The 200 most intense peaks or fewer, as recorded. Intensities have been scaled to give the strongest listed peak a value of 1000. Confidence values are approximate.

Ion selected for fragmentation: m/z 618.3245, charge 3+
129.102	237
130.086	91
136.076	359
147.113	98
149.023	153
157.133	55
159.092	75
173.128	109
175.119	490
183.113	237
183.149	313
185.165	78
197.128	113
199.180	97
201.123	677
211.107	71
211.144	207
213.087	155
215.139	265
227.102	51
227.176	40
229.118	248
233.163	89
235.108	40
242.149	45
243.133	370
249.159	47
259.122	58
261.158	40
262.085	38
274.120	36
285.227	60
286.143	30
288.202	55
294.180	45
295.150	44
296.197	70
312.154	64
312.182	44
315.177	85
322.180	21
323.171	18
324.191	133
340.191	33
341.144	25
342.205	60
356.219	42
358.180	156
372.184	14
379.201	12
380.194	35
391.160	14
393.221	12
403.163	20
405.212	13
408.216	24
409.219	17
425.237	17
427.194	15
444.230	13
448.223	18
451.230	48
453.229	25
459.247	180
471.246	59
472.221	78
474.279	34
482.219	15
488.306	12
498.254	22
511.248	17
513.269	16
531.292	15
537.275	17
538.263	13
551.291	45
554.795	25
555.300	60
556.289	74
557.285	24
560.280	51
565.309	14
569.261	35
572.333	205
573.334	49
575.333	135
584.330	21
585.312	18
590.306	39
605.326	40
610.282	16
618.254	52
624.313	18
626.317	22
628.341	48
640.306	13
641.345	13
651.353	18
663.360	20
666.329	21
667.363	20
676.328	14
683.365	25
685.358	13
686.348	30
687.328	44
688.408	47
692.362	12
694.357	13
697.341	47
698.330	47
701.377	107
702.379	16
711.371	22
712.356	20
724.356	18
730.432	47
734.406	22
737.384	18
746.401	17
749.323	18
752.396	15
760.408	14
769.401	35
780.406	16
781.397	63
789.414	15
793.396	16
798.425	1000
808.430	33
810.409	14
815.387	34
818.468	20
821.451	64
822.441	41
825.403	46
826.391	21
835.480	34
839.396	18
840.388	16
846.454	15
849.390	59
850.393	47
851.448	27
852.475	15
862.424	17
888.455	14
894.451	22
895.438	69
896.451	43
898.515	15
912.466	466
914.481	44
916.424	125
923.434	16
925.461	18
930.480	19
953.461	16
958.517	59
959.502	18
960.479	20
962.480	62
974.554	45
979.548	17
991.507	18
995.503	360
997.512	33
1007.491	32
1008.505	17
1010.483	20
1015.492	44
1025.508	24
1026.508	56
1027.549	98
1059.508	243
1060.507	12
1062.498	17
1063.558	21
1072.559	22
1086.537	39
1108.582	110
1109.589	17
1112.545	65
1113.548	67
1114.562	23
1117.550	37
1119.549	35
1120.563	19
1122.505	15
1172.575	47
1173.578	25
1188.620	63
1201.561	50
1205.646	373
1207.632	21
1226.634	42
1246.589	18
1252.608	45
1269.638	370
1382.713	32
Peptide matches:
1) EVIELPLM[Oxidation]NPELFHR 99%
Chemical formula: C84H133N21O24S
Explained intensity: 44%
Bond coverage: 13 of 14
Order not shown by the fragments: E1-V2
Peak labels:
798.425 → y6
201.123 → a2
175.119 → y1
912.466 → y7
1205.646 → y10-CH4SO
1269.638 → y10
995.503 → y8-CH4SO
229.118 → b2
1059.508 → y8
572.333 → y4
459.247 → y3
358.180 → int PLM[Oxidation]
324.191 → b3-H2O
701.377 → y5
472.221 → int PLM[Oxidation]N
211.107 → b2-H2O
895.438 → y7-NH3
781.397 → y6-NH3
342.205 → b3
555.300 → y4-NH3
471.246 → b4
573.334 → y4+i
1172.575 → y9
1252.608 → y10-NH3
295.150 → y2-NH3
312.182 → y2
356.219 → int IEL
340.191 → int ELP
1382.713 → y11
1173.578 → y9+i
341.144 → int NPE
683.365 → y5-H2O
453.229 → b4-H2O
894.451 → y7-H2O
626.317 → y10-H2O(2+)
584.330 → b5
322.180 → int ELP-H2O
663.360 → b6-H2O
624.313 → int PELFH
448.223 → y7-NH3(2+)
780.406 → y6-H2O
702.379 → y5+i
1060.507 → y8+i

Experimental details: Organism(s): Schistosoma mansoni. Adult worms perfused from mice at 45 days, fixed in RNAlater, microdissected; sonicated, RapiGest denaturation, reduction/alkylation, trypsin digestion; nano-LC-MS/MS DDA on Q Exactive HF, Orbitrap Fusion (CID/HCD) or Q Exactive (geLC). Experimental condition: material: male posterior third (back end); time: adult, 45 days after mouse infection; sex: male. The protease used was trypsin.